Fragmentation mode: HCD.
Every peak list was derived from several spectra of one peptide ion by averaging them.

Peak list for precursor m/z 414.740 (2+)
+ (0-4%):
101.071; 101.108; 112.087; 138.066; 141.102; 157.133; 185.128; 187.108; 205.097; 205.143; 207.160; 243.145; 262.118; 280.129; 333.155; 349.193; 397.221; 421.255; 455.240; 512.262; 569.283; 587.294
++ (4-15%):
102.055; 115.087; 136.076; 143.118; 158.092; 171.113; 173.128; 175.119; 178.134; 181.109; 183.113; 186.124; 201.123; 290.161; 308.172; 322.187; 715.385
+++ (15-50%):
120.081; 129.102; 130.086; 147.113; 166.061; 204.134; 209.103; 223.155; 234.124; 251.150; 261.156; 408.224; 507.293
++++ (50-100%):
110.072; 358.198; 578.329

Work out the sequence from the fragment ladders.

The precursor ion at m/z 414.740 carries charge 2+, so its neutral mass is 827.465 Da.

y ions: C-terminus first, starting mass water plus a proton (19.018):
y1 147.113: +128.095 = K
y2 204.134: +57.021 = G
y3 261.156: +57.022 = G
y4 408.224: +147.068 = F
y5 507.293: +99.069 = V
y6 578.329: +71.036 = A
y7 715.385: +137.056 = H
The gap from the last y ion to the whole peptide (MH+) is 113.09, which corresponds to L/I

Take a proton (1.007) as the start and read the b series from the N-terminus:
b2 251.150: +250.143 = a gap consistent with H + L/I
b3 322.187: +71.037 = A
b4 421.255: +99.068 = V

The sequence assigned to this spectrum is IHAVFGGK, and its computed mass is 827.465 Da. Note that the steps do not separate L from I.

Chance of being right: 0.99
Explained peaks:
147.113: y1
204.134: y2
261.156: y3
408.224: y4
507.293: y5
578.329: y6
715.385: y7
358.198: y7^2
251.150: b2
322.187: b3
421.255: b4
129.102: y1-H2O
130.086: y1-NH3
186.124: y2-H2O
187.108: y2-NH3
243.145: y3-H2O
223.155: a2
143.118: int(AV-CO)
171.113: int(AV)
181.109: int(HA-CO)
205.097: int(FG)
209.103: int(HA)
262.118: int(FGG)
308.172: int(HAV)
455.240: int(HAVF)
101.108: Imm-K
110.072: Imm-H
120.081: Imm-F